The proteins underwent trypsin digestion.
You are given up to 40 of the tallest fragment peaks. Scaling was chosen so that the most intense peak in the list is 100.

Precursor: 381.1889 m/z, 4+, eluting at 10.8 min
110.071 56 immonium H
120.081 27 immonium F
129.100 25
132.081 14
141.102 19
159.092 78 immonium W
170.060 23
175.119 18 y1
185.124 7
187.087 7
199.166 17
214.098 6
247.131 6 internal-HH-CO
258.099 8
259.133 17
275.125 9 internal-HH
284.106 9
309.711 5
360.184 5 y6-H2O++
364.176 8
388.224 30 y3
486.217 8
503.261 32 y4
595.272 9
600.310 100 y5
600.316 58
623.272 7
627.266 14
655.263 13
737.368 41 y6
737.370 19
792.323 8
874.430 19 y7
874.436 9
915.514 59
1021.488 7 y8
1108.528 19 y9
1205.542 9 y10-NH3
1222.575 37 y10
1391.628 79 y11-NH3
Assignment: LWNSFHHPDNVR - 99%
Mods: none
Calculated monoisotopic mass: 1520.7273 Da
Explained intensity: 61%
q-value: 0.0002
Neutral mass: 1520.726 Da